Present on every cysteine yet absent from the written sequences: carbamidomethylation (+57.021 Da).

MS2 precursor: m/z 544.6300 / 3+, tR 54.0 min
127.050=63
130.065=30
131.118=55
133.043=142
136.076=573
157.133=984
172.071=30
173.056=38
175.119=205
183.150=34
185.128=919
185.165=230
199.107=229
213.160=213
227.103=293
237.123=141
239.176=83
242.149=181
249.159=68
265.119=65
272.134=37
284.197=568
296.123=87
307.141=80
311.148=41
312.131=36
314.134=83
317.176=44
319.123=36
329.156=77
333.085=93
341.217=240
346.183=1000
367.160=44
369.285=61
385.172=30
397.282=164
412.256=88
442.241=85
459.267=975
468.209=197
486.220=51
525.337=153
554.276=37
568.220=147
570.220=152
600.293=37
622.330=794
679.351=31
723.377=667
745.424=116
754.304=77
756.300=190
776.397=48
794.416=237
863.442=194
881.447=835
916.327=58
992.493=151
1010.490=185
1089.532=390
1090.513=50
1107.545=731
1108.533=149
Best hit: AIVLQPESATYLGNR, near certain, 99%
PTMs: none
Molecular formula: C72H118N20O23
Theoretical neutral mass: 1630.8679 Da
Precursor mass error: +0.2 ppm
Share of listed intensity explained: 84%
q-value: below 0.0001
Source protein: J domain-containing protein (SMACR_02254, A0A8S8ZID9)
Position in protein: 327-341
Species: Sordaria macrospora
Order taken from the database: A1-I2, G13-N14
Explained peaks: 136.076 -> imm Y | 157.133 -> a2+ | 172.071 -> internal GN | 175.119 -> y1+ | 185.128 -> b2+ | 185.165 -> internal IV-CO | 199.107 -> internal PE-CO | 213.160 -> internal IV | 227.103 -> internal PE | 237.123 -> internal TY-CO | 242.149 -> internal LQ | 265.119 -> internal TY | 272.134 -> y2-NH3+ | 284.197 -> b3+ | 296.123 -> internal PES-H2O | 314.134 -> internal PES | 329.156 -> y3-NH3+ | 341.217 -> internal VLQ | 346.183 -> y3+ | 369.285 -> a4+ | 385.172 -> internal PESA | 397.282 -> b4+ | 442.241 -> y4-NH3+ | 459.267 -> y4+ | 486.220 -> internal PESAT | 525.337 -> b5+ | 554.276 -> y10++ | 622.330 -> y5+ | 723.377 -> y6+ | 776.397 -> y7-H2O+ | 794.416 -> y7+ | 863.442 -> y8-H2O+ | 881.447 -> y8+ | 1010.490 -> y9+ | 1089.532 -> y10-H2O+ | 1090.513 -> y10-NH3+ | 1107.545 -> y10+

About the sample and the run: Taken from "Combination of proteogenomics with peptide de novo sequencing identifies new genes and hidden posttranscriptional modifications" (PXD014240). The sample was prepared from Sordaria macrospora. Sample conditions: strain: R19027 (wild type); genotype: wild type; genome: PRJNA391581; material: mycelium; time: 7 days; medium: BMM liquid medium; method: trypsin digestion, pH 8. Proteins were cut into peptides with trypsin.